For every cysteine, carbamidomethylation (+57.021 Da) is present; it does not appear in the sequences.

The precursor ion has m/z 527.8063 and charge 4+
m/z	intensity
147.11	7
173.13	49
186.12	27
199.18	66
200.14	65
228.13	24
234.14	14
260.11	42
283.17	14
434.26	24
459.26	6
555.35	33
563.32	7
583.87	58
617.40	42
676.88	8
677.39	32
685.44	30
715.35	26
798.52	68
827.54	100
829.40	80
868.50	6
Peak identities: 147.11 y1, 617.40 y5, 827.54 y7, 555.35 y10++, 583.87 y11++, 228.13 b2, 715.35 b6, 829.40 b7, 200.14 a2, 186.12 internal GK, 283.17 internal PGK
First choice: NIRAEMNIGPGKPLPLFLK
Match confidence: 0.90
PTMs: none | Precursor error: -0.7 ppm | Matched intensity: 57% | Bond coverage: 8 of 18 | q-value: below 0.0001

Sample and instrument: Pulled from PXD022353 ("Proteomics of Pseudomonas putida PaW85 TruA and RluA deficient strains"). Taxonomy: Pseudomonas putida KT2440. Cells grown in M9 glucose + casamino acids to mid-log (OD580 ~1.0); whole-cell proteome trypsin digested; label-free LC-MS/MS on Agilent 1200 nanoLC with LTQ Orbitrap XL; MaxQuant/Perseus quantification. Sample details: strain: PaW85 (KT2440 isogenic); material: whole cells; genotype: wild type; medium: M9 glucose + casamino acids; time: mid-log phase. Proteins were subjected to digestion with trypsin. What were the spectra measured on? LTQ Orbitrap XL.